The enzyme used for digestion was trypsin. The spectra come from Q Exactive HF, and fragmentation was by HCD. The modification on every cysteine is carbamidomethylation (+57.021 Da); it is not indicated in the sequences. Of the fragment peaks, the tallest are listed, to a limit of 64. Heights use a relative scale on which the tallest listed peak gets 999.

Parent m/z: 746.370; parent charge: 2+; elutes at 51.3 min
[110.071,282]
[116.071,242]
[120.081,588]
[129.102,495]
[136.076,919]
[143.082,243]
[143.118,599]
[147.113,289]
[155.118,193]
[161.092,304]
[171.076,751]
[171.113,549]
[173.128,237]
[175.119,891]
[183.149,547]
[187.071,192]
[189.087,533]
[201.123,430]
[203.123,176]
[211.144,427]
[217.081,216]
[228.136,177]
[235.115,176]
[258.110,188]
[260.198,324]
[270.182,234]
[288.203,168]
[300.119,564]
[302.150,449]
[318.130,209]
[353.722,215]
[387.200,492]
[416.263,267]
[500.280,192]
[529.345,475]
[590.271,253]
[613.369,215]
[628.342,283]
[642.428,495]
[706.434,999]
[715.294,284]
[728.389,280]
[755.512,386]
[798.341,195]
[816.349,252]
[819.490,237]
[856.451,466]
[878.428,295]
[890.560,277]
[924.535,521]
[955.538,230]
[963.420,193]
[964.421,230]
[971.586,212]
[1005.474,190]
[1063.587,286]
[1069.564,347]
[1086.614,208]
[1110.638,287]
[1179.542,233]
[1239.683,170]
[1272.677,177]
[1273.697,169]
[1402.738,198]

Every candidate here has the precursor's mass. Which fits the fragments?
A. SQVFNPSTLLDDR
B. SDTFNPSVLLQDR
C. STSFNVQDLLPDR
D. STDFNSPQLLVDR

Option C, STSFNVQDLLPDR. Matched b and y ion counts: 1 for A, 1 for B, 9 for C and 2 for D.

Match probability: 0.99
Peaks accounted for: y1+ (175.119); y3+ (387.200); y4+ (500.280); y5+ (613.369); y6+ (728.389); y7+ (856.451); y8+ (955.538); y9+ (1069.564); b2+ (189.087); b2-H2O+ (171.076); b3-H2O+ (258.110); a2+ (161.092); imm(F) (120.081)